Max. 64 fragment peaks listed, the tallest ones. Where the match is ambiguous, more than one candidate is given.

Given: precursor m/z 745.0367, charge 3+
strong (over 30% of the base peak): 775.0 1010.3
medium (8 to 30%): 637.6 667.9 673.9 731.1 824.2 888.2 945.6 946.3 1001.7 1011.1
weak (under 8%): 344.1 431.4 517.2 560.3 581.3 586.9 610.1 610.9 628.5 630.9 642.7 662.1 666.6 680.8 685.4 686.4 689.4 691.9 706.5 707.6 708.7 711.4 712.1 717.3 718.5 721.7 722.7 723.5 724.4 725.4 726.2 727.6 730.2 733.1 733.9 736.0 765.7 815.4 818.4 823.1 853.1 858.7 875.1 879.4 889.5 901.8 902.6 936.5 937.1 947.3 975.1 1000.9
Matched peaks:
689.4 y(5)
818.4 y(6) +E
946.3 y(7) +K
666.6 y(10)²⁺ +LK[Carbamidomethyl]S
731.1 y(11)²⁺ +E
824.2 y(13)²⁺ +VS
888.2 y(14)²⁺ +Q
945.6 y(15)²⁺ +D
1010.3 y(16)²⁺ +E
673.9 y(16)³⁺
686.4 b(6)
667.9 y(16)-H2O³⁺
947.3 y(7) M+1
Proposed peptides:
  TLEDQVSELK[Carbamidomethyl]SKEEEQQR: 0.40
  TLEDQVSE[Carbamidomethyl]LKSKEEEQQR: 0.20
  TLEDQVSELKSK[Carbamidomethyl]EEEQQR: 0.05

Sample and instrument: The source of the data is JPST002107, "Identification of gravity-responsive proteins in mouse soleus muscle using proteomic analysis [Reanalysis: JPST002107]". The sample under study is from Mus musculus. Sample details: strain: C57BL/6J; material: soleus muscle; treatment: hypergravity. Peptides were generated by digestion with trypsin. The measurements were made on LTQ Orbitrap Elite. Fragments were measured at unit resolution, so match them within 0.5 m/z.